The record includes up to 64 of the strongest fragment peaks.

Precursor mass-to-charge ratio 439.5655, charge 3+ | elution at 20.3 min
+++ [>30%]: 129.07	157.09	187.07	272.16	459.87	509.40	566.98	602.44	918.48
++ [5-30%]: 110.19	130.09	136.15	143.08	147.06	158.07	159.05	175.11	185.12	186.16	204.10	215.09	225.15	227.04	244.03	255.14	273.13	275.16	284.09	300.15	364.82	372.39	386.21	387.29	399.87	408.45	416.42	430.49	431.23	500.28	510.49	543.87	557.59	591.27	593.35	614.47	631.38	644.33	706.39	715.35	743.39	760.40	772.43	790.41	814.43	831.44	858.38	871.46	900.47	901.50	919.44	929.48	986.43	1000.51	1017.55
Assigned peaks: 129.07 [y1-H2O], 147.06 [y1], 157.09 [a2], 185.12 [b2], 187.07 [y2-NH3], 204.10 [y2], 272.16 [a3], 275.16 [y3], 300.15 [b3], 386.21 [y4-H2O], 416.42 [y8²⁺], 459.87 [y9²⁺], 500.28 [y10-H2O²⁺], 509.40 [y10²⁺], 566.98 [y11²⁺], 593.35 [y12-H2O²⁺], 602.44 [y12²⁺], 631.38 [y6], 743.39 [y7-NH3], 760.40 [y7], 831.44 [y8], 900.47 [y9-H2O], 918.48 [y9], 919.44 [y9 iso1], 1000.51 [y10-NH3], 1017.55 [y10]
Candidate peptides:
1) LADVSAERAEAGK	0.99
Modified residues: none; Chemical formula: C54H93N17O21; Calculated monoisotopic mass: 1315.6732 Da; Bonds covered: 10 of 12; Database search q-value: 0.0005; Observed mass: 1315.675 Da; Residues the ladder does not order: R8-E10

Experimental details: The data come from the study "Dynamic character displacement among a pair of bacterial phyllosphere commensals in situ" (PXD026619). Species listed for the study: Rhizobium sp. Leaf68 and Sphingomonas sp. Leaf257. Enzyme: trypsin. The instrument was Orbitrap Fusion, and the fragmentation method was HCD. Expect fragment mass errors of up to 0.5 m/z.